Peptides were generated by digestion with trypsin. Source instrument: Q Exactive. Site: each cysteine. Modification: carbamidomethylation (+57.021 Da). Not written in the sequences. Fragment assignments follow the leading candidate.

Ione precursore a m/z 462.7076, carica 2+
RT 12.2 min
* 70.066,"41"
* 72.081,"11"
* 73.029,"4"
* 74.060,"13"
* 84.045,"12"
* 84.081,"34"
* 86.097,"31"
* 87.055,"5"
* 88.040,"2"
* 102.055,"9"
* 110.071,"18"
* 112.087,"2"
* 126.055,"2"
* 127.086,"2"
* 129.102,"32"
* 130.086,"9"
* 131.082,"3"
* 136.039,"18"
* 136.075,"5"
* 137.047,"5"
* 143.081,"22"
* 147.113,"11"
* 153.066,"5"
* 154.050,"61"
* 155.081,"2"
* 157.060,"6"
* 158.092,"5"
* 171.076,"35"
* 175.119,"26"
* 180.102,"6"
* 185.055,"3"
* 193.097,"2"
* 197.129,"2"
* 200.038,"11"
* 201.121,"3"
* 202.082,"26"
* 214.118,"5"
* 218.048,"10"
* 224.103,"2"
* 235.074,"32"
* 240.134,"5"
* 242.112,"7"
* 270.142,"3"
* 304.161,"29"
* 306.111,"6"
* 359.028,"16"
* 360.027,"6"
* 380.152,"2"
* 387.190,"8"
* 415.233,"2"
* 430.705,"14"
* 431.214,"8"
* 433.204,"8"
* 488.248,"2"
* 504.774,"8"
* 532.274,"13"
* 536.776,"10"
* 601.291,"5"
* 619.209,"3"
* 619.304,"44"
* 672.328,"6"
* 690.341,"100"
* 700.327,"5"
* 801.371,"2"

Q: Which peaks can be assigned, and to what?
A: y1 175.119, y2 304.161, y3 433.204, y4 532.274, y5 619.304, y6 690.341, b2 235.074, b3 306.111, y1-NH3 158.092, y5-H2O 601.291, y6-H2O 672.328, b2-CH4SO 171.076, b3-CH4SO 242.112, prec-CH4SO 2+ 430.705, ASVE internal 387.190, V immonium 72.081, E-H2O immonium 84.045, E immonium 102.055, R-NH3 immonium 112.087

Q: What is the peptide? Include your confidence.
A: SM(ox)ASVEER (99%)

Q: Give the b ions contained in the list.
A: b2 and b3.

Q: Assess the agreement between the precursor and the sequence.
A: Using the theoretical m/z of 462.7082, one obtains an error of -1.3 ppm.